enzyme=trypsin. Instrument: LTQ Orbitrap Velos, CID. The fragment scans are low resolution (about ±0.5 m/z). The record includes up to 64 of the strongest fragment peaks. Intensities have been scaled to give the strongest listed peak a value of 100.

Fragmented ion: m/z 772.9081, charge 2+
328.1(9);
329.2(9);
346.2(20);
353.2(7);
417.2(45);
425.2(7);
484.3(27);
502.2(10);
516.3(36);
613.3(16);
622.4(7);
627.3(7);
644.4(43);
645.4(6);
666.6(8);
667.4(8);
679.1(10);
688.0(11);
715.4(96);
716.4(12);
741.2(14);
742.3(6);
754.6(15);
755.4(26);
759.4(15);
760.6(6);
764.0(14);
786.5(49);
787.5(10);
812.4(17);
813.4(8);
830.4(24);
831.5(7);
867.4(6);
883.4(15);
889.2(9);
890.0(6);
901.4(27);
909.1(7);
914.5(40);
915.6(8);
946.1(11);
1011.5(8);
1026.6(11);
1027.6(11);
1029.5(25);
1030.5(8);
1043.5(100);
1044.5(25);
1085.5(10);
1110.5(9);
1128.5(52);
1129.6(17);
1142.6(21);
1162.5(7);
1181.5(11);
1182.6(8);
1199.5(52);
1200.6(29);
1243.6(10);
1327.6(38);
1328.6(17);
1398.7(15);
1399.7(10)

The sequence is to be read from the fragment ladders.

The precursor ion at m/z 772.9081 carries charge 2+, so its neutral mass is 1543.802 Da.

Stepping through the y ions from the C-terminus, beginning from water plus a proton (19.018):
y ion 346.2: +327.2 = an open gap
y ion 417.2: +71.0 = A
y ion 516.3: +99.1 = V
y ion 644.4: +128.1 = K/Q
y ion 715.4: +71.0 = A
y ion 786.5: +71.1 = A
y ion 914.5: +128.0 = K/Q
y ion 1043.5: +129.0 = E
y ion 1142.6: +99.1 = V
y ion 1243.6: +101.0 = T
From the last y ion up to MH+: 301.2 = possibly D + W (order not shown)

b ladder as read from the N-terminus, with a proton (1.007) as the base:
b ion 502.2: +501.2 = an open gap
b ion 759.4: +257.2 = possibly A + W, or E + K/Q, or R + T (order not shown)
b ion 830.4: +71.0 = A
b ion 901.4: +71.0 = A
b ion 1029.5: +128.1 = K/Q
b ion 1128.5: +99.0 = V
b ion 1199.5: +71.0 = A
b ion 1327.6: +128.1 = K/Q
b ion 1398.7: +71.1 = A
MH+ - H2O - last b ion: 128.1 = K/Q

Combined: {301.2}TVE(K/Q)AA(K/Q)VA(K/Q)A(K/Q). These steps give only the mass of each gap.

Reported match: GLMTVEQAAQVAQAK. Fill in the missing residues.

- GLM: calculated 301.146, observed 301.2
Its calculated mass is 1543.803 Da, and the precursor gives 1543.802.

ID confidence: 0.99
Matched peaks:
328.1  y3-H2O
346.2  y3
417.2  y4
484.3  b5-H2O
502.2  b5
516.3  y5
613.3  b6-H2O
622.4  y12 2+
627.3  y6-NH3
644.4  y6
645.4  y6 13C
688.0  y13 2+
715.4  y7
716.4  y7 13C
759.4  b7
764.0  prec-H2O 2+
786.5  y8
787.5  y8 13C
812.4  b8-H2O
830.4  b8
831.5  b8 13C
883.4  b9-H2O
901.4  b9
914.5  y9
915.6  y9 13C
1011.5  b10-H2O
1026.6  y10-NH3
1029.5  b10
1030.5  b10 13C
1043.5  y10
1044.5  y10 13C
1110.5  b11-H2O
1128.5  b11
1129.6  b11 13C
1142.6  y11
1181.5  b12-H2O
1199.5  b12
1200.6  b12 13C
1243.6  y12
1327.6  b13
1328.6  b13 13C
1398.7  b14
1399.7  b14 13C